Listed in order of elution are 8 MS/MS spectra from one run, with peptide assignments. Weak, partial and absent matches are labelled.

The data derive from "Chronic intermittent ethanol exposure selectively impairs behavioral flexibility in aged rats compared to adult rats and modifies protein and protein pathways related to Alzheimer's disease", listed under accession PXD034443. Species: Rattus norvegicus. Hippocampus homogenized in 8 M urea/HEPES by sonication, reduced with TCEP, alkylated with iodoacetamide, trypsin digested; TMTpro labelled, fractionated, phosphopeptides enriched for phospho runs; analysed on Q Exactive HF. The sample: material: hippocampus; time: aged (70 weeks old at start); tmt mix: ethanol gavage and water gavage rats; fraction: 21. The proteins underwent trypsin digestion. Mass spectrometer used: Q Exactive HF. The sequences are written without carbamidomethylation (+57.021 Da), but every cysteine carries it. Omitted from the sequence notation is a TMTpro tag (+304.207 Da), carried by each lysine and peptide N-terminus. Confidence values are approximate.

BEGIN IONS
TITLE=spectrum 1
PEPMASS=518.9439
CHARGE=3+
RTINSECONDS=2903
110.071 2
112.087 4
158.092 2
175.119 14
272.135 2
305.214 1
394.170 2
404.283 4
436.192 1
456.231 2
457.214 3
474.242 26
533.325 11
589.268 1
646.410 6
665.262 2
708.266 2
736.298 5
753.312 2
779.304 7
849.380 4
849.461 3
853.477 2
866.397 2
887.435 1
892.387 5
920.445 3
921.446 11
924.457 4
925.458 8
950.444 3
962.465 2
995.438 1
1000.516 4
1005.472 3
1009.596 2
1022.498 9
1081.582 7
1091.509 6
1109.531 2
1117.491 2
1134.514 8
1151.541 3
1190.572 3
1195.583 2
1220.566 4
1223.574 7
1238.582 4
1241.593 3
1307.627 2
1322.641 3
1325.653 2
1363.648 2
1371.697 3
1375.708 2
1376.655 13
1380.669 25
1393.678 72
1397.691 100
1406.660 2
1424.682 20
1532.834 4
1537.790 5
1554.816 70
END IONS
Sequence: VEIIANDQGNR with a sodium ion in place of a proton (+21.982 Da) (unlocalised) (90%)
Ions assigned: precursor = 1554.816 | y4 = 474.242 | y1 = 175.119 | b2 = 533.325 | y9 = 1022.498 | y10-NH3 = 1134.514 | b7 = 1081.582 | y7-NH3 = 779.304 | b3 = 646.410 | y8-NH3 = 892.387 | R-NH3 immonium = 112.087 | b1 = 404.283 | y4-NH3 = 457.214 | y10 = 1151.541 | y9-NH3 = 1005.472 | y4-H2O = 456.231 | y6-NH3 = 708.266 | y1-NH3 = 158.092 | y2-NH3 = 272.135 | whole tag = 305.214

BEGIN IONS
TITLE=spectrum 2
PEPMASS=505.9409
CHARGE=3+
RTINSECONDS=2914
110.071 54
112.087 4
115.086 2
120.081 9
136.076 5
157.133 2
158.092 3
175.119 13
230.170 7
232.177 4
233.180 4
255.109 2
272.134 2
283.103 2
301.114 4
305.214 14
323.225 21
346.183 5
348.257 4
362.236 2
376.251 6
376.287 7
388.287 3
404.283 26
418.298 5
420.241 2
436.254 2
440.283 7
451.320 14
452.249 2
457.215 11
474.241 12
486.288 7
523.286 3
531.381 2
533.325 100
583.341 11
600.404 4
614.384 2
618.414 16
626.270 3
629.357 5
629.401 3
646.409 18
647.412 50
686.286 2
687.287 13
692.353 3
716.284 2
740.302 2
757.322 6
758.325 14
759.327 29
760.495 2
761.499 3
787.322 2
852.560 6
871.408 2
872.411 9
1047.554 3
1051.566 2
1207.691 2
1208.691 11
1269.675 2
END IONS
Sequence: not identified

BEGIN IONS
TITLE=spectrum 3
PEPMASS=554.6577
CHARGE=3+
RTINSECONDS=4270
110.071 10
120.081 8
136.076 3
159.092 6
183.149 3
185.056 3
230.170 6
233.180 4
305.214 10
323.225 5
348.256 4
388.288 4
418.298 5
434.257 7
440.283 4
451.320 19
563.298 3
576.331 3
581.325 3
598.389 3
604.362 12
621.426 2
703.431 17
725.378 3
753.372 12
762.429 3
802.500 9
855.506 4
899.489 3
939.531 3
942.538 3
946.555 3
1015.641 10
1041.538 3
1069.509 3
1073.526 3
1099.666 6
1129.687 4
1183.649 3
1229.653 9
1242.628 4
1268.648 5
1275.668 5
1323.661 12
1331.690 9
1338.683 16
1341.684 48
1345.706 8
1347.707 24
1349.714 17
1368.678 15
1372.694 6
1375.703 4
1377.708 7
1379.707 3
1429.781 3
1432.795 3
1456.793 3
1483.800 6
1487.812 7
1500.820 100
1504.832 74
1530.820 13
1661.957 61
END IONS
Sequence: none found

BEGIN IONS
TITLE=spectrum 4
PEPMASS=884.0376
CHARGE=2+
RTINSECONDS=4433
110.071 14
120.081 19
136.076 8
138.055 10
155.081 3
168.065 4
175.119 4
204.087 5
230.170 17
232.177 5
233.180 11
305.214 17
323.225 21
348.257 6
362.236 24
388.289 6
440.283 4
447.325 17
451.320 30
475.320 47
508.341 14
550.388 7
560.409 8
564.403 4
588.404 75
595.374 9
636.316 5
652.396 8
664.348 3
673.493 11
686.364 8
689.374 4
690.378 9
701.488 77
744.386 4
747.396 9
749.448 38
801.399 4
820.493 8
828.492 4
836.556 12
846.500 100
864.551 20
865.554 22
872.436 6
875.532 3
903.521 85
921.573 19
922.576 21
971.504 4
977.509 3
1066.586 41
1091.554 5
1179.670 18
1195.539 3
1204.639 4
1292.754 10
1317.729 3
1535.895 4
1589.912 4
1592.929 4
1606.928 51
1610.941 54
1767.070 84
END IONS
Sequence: GILLYGPPGSGK (75%)
Ions assigned: y6 = 846.500 | y7 = 903.521 | precursor = 1767.070 | b4 = 701.488 | b3 = 588.404 | b2 = 475.320 | y8 = 1066.586 | y5 = 749.448 | y1 = 451.320 | b1 = 362.236 | b5 isotope = 865.554 | b6 isotope = 922.576 | b5 = 864.551 | b6 = 921.573 | y9 = 1179.670 | whole tag = 305.214 | a2 = 447.325 | y2 = 508.341 | a5 = 836.556 | a4 = 673.493 | y10 = 1292.754 | y3 = 595.374 | y4 = 652.396 | a3 = 560.409 | Y immonium = 136.076 | y6-H2O = 828.492 | precursor-NH3^2 = 875.532 | GP internal = 155.081

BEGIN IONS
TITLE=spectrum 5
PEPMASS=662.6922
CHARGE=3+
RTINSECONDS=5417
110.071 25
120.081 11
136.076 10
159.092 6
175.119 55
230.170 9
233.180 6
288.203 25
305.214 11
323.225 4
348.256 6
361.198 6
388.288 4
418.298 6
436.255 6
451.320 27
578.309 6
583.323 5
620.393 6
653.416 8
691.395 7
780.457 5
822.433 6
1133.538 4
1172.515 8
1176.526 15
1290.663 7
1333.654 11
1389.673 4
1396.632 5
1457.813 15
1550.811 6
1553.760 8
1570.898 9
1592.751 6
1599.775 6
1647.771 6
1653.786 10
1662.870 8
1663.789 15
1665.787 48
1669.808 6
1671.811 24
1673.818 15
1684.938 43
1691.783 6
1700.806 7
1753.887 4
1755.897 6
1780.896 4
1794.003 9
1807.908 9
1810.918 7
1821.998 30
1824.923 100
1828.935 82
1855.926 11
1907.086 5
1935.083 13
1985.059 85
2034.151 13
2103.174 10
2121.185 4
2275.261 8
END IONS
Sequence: MFIGGLSWDTTK plus a sodium ion in place of a proton (+21.982 Da), site not determined (30%)
Ions assigned: y1 = 451.320 | F immonium = 120.081 | whole tag = 305.214 | b9 = 1333.654 | y3 = 653.416 | y9 = 1290.663 | b1 = 436.255 | W immonium = 159.092 | y11 = 1550.811 | b2 = 583.323

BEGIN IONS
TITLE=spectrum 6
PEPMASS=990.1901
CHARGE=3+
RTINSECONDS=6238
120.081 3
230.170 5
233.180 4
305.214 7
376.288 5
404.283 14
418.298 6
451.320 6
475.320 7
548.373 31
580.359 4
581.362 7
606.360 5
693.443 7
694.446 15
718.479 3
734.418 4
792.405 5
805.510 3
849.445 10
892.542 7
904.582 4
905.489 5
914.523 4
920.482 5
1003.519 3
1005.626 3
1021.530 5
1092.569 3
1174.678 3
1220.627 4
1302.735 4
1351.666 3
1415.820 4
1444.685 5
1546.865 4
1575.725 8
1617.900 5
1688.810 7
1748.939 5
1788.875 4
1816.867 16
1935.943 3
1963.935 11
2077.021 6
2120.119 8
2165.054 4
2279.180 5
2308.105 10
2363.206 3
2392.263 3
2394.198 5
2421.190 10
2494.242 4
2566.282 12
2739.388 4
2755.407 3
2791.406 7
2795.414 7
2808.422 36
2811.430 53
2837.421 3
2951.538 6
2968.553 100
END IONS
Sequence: no confident match

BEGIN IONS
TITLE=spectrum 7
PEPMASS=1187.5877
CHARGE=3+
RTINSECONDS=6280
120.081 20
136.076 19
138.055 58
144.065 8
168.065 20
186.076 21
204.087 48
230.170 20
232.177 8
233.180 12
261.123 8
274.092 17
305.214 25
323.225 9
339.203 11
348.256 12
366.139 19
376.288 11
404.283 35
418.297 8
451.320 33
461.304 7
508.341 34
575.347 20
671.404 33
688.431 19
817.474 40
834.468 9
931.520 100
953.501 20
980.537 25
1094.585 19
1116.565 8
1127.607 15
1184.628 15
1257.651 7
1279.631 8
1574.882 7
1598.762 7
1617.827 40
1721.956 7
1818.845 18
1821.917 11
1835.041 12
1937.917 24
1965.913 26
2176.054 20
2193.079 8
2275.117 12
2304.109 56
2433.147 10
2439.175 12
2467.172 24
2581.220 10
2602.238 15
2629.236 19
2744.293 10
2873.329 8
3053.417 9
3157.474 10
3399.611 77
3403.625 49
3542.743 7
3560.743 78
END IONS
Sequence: unassigned

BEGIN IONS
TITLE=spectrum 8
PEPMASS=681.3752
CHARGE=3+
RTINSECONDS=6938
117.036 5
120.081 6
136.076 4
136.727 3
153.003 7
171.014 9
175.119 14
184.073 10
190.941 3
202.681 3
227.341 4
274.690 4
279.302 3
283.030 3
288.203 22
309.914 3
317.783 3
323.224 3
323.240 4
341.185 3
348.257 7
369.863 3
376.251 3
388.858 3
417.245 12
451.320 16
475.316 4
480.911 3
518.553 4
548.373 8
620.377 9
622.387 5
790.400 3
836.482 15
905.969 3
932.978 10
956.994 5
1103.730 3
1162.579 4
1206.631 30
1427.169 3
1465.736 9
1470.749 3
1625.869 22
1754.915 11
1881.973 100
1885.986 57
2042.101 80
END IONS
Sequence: AVFVDLEPTVIDEIR + a sodium ion in place of a proton (+21.982 Da) (site open) (90%)
Ions assigned: precursor = 2042.101 | y10 = 1206.631 | y2 = 288.203 | b12 = 1625.869 | b5 = 836.482 | y1 = 175.119 | y3 = 417.245 | b13 = 1754.915 | a1 = 348.257 | F immonium = 120.081 | b3 = 622.387 | b2 = 475.316 | b1 = 376.251